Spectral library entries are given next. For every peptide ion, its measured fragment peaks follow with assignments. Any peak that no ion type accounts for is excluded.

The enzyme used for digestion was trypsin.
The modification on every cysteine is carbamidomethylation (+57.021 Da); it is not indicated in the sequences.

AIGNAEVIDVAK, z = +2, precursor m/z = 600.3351
ion at 84.081, 10 = immonium K-NH3 | ion at 86.096, 84 = immonium L/I | ion at 87.055, 2 = immonium N | ion at 88.039, 12 = immonium D | ion at 102.055, 1 = immonium E | ion at 129.102, 13 = y1-H2O | ion at 130.087, 4 = y1-NH3 | ion at 147.113, 10 = y1 |
ion at 157.133, 100 = a2 | ion at 171.113, 2 = internal IG | ion at 172.071, 8 = internal GN | ion at 185.128, 30 = b2 | ion at 186.087, 1 = internal NA | ion at 201.086, 2 = internal AE | ion at 218.150, 8 = y2 | ion at 242.151, 2 = b3 |
ion at 243.107, 6 = internal GNA | ion at 285.156, 1 = internal IGN | ion at 317.218, 9 = y3 | ion at 328.188, 6 = internal VID | ion at 339.167, 5 = b4-NH3 | ion at 372.152, 2 = internal GNAE | ion at 427.225, 2 = b5 | ion at 432.244, 10 = y4 |
ion at 545.327, 12 = y5 | ion at 644.398, 12 = y6 | ion at 755.421, 2 = y7-H2O | ion at 773.436, 12 = y7 | ion at 844.473, 9 = y8 | ion at 998.512, 2 = y10-NH3 | ion at 1015.541, 27 = y10
Match confidence: 99%

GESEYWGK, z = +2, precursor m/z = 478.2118
ion at 84.044, 20 = immonium E-H2O | ion at 84.081, 15 = immonium K-NH3 | ion at 101.107, 1 = immonium K | ion at 102.055, 40 = immonium E | ion at 129.102, 16 = y1-H2O | ion at 130.086, 6 = y1-NH3 | ion at 136.076, 29 = immonium Y | ion at 147.113, 16 = y1 |
ion at 159.076, 100 = a2 | ion at 159.091, 24 = immonium W | ion at 169.061, 2 = b2-H2O | ion at 186.124, 7 = y2-H2O | ion at 187.071, 56 = b2 | ion at 187.106, 1 = y2-NH3 | ion at 189.087, 9 = internal ES-CO | ion at 199.072, 7 = internal ES-H2O |
ion at 204.134, 59 = y2 | ion at 217.081, 22 = internal ES | ion at 256.092, 3 = b3-H2O | ion at 322.155, 7 = internal YW-CO | ion at 350.149, 6 = internal YW | ion at 362.132, 3 = internal SEY-H2O | ion at 373.183, 2 = y3-NH3 | ion at 380.145, 18 = internal SEY |
ion at 390.214, 41 = y3 | ion at 553.276, 30 = y4 | ion at 566.224, 2 = internal SEYW | ion at 664.308, 7 = y5-H2O | ion at 682.315, 7 = y5 | ion at 769.350, 32 = y6
Match confidence: 99%

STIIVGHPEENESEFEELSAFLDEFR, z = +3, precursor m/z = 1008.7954
ion at 120.082, 11 = immonium F | ion at 175.120, 10 = y1 | ion at 201.122, 9 = internal LS | ion at 215.140, 9 = internal TI | ion at 277.120, 34 = internal EF | ion at 284.159, 24 = b3-H2O | ion at 302.170, 21 = b3 | ion at 305.159, 9 = y2-NH3 |
ion at 322.190, 28 = y2 | ion at 406.162, 19 = internal EFE | ion at 415.249, 22 = b4 | ion at 433.214, 12 = y3-H2O | ion at 451.225, 37 = y3 | ion at 470.187, 10 = internal PEEN | ion at 679.352, 11 = y5 | ion at 752.842, 9 = b14-H2O++ |
ion at 826.404, 100 = y6 | ion at 897.450, 68 = y7 | ion at 934.487, 13 = b9 | ion at 966.452, 14 = y8-H2O | ion at 984.492, 69 = y8 | ion at 1063.540, 15 = b10 | ion at 1097.557, 9 = y9 | ion at 1177.578, 19 = b11 |
ion at 1306.640, 13 = b12 | ion at 1355.640, 16 = y11
Match confidence: 99%

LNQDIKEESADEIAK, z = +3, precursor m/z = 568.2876
ion at 129.102, 100 = y1-H2O | ion at 130.086, 16 = y1-NH3 | ion at 147.113, 26 = y1 | ion at 200.140, 16 = a2 | ion at 201.124, 3 = y2-NH3 | ion at 211.108, 15 = b2-NH3 | ion at 218.150, 36 = y2 | ion at 228.135, 15 = b2 |
ion at 331.234, 5 = y3 | ion at 339.165, 4 = b3-NH3 | ion at 358.136, 12 = internal NQD | ion at 403.146, 3 = internal ESAD | ion at 454.193, 6 = b4-NH3 | ion at 460.277, 12 = y4 | ion at 471.221, 4 = b4 | ion at 575.304, 19 = y5 |
ion at 646.341, 17 = y6 | ion at 733.374, 26 = y7 | ion at 862.417, 16 = y8 | ion at 991.464, 28 = y9 | ion at 1119.550, 5 = y10
Match confidence: 99%

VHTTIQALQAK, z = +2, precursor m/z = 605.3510
ion at 84.044, 7 = immonium Q-NH3 | ion at 84.081, 14 = immonium K-NH3 | ion at 86.096, 25 = immonium L/I | ion at 101.071, 11 = immonium Q | ion at 110.071, 43 = immonium H | ion at 129.102, 23 = y1-H2O | ion at 130.086, 15 = y1-NH3 | ion at 147.113, 21 = y1 |
ion at 200.103, 2 = internal QA | ion at 209.140, 21 = a2 | ion at 218.150, 12 = y2 | ion at 237.134, 100 = b2 | ion at 239.113, 11 = internal HT | ion at 242.150, 2 = internal IQ | ion at 313.186, 8 = internal IQA | ion at 320.172, 3 = b3-H2O |
ion at 328.198, 6 = y3-H2O | ion at 329.181, 8 = y3-NH3 | ion at 338.182, 10 = b3 | ion at 343.198, 2 = internal TIQ | ion at 346.207, 9 = y3 | ion at 414.235, 2 = internal TIQA | ion at 421.217, 4 = b4-H2O | ion at 459.293, 8 = y4 |
ion at 530.327, 9 = y5 | ion at 534.301, 2 = b5-H2O | ion at 546.807, 2 = y10-H2O++ | ion at 552.312, 2 = b5 | ion at 641.360, 4 = y6-NH3 | ion at 658.387, 7 = y6 | ion at 733.398, 5 = b7-H2O | ion at 751.406, 6 = b7 |
ion at 771.471, 8 = y7 | ion at 846.484, 4 = b8-H2O | ion at 872.516, 14 = y8 | ion at 955.552, 5 = y9-H2O | ion at 973.566, 30 = y9
Match confidence: 99%